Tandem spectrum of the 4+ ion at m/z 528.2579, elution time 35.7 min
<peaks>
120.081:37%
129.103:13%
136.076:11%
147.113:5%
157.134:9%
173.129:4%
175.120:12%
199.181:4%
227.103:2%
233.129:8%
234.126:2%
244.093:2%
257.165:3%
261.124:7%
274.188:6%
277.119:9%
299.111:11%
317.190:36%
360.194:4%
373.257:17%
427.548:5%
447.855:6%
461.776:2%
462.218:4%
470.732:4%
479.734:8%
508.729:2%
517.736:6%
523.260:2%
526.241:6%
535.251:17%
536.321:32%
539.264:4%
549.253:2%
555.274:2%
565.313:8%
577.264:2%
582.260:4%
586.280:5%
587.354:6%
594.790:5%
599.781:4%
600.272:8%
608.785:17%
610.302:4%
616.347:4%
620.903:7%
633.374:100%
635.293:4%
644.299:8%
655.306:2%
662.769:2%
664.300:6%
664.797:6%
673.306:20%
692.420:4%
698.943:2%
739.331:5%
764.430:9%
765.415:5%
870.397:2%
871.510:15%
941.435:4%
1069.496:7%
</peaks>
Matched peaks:
- 175.120: y1
- 274.188: y2
- 373.257: y3
- 536.321: y4
- 633.374: y5
- 317.190: y5(2+)
- 644.299: b5
- 870.397: b7
- 941.435: b8
- 1069.496: b9
- 535.251: b9(2+)
- 608.785: b10(2+)
- 673.306: b11(2+)
- 257.165: y2-NH3
- 616.347: y5-NH3
- 462.218: b8-H2O(2+)
- 526.241: b9-H2O(2+)
- 599.781: b10-H2O(2+)
- 600.272: b10-NH3(2+)
- 664.300: b11-H2O(2+)
- 664.797: b11-NH3(2+)
- 227.103: internal-PE
- 233.129: internal-PY-CO
- 261.124: internal-PY
- 277.119: internal-FE
- 360.194: internal-PYV
- 120.081: immonium F
- 136.076: immonium Y
Top hit: EKDRDPEAQFEMPYVVR at M+1 - 90%
Formula: C92H141N25O30S; Intensity explained: 68%; Backbone bonds with an ion: 11 of 16; Source protein: Protein arginine N-methyltransferase 5 (PRMT5, O14744); Position in protein: 489-505; Observed mass: 2109.002 Da (M+1 peak); Order not shown by the fragments: E1-D5, P6-E7

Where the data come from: Sample: Homo sapiens. Enzyme: trypsin. Fragmented by HCD.